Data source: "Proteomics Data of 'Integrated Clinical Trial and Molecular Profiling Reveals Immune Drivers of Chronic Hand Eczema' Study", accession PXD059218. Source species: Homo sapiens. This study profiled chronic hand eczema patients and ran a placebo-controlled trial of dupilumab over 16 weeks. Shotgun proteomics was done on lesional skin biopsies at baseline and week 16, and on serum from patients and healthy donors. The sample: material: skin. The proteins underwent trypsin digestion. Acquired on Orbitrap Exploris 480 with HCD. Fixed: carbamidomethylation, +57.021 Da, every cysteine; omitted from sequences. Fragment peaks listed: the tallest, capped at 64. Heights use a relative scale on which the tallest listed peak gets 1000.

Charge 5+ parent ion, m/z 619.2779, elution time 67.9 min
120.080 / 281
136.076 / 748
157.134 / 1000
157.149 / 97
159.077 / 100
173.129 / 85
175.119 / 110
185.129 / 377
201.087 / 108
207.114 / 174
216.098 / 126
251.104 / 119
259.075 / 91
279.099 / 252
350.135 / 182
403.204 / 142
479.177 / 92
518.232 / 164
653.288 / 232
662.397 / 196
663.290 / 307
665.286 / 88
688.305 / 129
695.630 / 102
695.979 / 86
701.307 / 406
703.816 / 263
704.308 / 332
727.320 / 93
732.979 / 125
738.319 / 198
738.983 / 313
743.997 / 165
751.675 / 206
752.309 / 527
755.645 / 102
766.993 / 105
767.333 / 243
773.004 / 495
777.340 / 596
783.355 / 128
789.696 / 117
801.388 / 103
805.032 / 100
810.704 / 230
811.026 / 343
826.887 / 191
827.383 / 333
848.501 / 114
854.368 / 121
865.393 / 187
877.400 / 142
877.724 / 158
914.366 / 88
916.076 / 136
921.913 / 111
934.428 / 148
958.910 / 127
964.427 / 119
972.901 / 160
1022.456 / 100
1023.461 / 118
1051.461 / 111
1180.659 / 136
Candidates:
  ALYDAELSQMQTHISDTSVVLSM(ox)DNNR plus a calcium ion in place of two protons (+37.947 Da), site not determined (highly likely)
Annotated peaks: 157.13 -> a2; 136.08 -> imm(Y); 752.31 -> y6; 773.00 -> y20+++; 701.31 -> y18+++; 185.13 -> b2; 663.29 -> b6; 279.10 -> YD internal; 810.70 -> y21+++; 865.39 -> y7; 350.14 -> YDA internal; 744.00 -> y19+++; 518.23 -> y4; 403.20 -> y3; 877.40 -> y23+++; 688.31 -> y6-CH4SO; 216.10 -> SQ internal; 251.10 -> y4-NH3++; 1051.46 -> y18++; 921.91 -> y16++; 175.12 -> y1; 201.09 -> AE internal; 801.39 -> b14++; 479.18 -> YDAE internal